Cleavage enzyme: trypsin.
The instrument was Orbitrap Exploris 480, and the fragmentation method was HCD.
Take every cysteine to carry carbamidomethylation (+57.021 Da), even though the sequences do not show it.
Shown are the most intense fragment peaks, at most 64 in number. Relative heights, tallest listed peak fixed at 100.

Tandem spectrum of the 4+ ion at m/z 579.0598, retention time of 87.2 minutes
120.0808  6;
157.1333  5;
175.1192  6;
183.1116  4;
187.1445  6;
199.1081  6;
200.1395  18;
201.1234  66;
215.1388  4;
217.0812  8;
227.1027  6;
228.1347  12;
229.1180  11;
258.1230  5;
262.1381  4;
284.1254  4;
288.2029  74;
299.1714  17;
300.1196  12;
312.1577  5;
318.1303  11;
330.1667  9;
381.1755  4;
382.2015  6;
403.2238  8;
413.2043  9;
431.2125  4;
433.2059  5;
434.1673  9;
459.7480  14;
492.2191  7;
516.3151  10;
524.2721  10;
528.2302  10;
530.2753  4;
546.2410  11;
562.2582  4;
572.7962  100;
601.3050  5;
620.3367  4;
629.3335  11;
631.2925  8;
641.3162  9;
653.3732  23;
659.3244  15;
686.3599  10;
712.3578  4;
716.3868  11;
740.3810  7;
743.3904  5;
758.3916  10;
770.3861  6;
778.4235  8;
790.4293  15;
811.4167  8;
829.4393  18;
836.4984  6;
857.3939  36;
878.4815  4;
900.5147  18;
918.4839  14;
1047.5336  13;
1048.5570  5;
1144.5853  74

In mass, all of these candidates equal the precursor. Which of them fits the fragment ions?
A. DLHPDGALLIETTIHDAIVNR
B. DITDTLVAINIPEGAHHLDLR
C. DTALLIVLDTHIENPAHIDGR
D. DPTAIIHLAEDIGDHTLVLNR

B: DITDTLVAINIPEGAHHLDLR. b and y ions matched in the spectrum: 2 for A, 21 for B, 3 for C and 1 for D.

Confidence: firm
Assignments:
175.1192,y1
187.1445,int. IT-CO
199.1081,int. PE-CO
200.1395,int. IN-CO
201.1234,a2
215.1388,int. IT
217.0812,int. TD
227.1027,int. PE
228.1347,int. IN
229.1180,b2
284.1254,int. PEG
288.2029,y2
299.1714,int. AIN
300.1196,int. TDT-H2O
312.1577,b3-H2O
318.1303,int. TDT
330.1667,b3
382.2015,y10^3
431.2125,int. ITDT
459.7480,y8^2
492.2191,int. PEGAH
516.3151,y4
524.2721,y9^2
528.2302,b5-H2O
546.2410,b5
572.7962,y10^2
620.3367,y11-H2O^2
629.3335,y11^2
641.3162,b6-H2O
653.3732,y5
659.3244,b6
686.3599,y12^2
740.3810,b7-H2O
758.3916,b7
778.4235,y14^2
790.4293,y6
811.4167,b8-H2O
829.4393,b8
918.4839,y8
1047.5336,y9
1144.5853,y10